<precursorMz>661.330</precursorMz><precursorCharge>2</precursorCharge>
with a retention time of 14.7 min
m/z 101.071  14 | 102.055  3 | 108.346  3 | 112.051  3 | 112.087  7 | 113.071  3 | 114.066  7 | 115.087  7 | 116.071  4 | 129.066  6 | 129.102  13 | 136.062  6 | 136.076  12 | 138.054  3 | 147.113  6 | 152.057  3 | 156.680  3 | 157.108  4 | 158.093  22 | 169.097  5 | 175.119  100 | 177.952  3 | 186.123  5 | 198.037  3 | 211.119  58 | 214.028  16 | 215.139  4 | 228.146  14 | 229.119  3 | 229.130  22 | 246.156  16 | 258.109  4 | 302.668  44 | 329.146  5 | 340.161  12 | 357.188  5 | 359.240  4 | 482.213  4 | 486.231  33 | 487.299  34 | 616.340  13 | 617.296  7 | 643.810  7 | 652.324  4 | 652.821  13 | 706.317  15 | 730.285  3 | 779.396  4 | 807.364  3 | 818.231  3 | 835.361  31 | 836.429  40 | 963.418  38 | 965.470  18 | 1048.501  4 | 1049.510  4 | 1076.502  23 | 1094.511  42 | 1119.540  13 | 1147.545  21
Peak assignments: immonium Q at 101.071 | immonium E at 102.055 | immonium R-NH3 at 112.087 | immonium Y at 136.076 | y1-H2O at 157.108 | y1-NH3 at 158.093 | y1 at 175.119 | b2-NH3 at 211.119 | b2 at 228.146 | y2-NH3 at 229.130 | y2 at 246.156 | int. EQ at 258.109 | b3-NH3 at 340.161 | b3 at 357.188 | y3 at 359.240 | b8^2 at 482.213 | b4 at 486.231 | y4 at 487.299 | y5 at 616.340 | y10-NH3^2 at 617.296 | precursor-H2O^2 at 652.324 | precursor-NH3^2 at 652.821 | b6 at 706.317 | a7 at 807.364 | b7 at 835.361 | y7 at 836.429 | b8 at 963.418 | y8 at 965.470 | a9 at 1048.501 | a9 iso1 at 1049.510 | b9 at 1076.502 | y9 at 1094.511 | a10 at 1119.540 | b10 at 1147.545
Interpretation: AREEGYEQIAR
ID confidence: high
Competing matches: none in contention
Mods: none; Theoretical neutral mass: 1320.6422 Da; Backbone bonds with an ion: 8 of 10

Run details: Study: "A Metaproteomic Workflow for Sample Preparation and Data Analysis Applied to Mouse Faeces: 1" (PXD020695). Sample conditions: organism: mouse gut metagenome; material: faeces. The digestion used trypsin. Mass spectrometer: Q Exactive HF. Fragmentation method: HCD.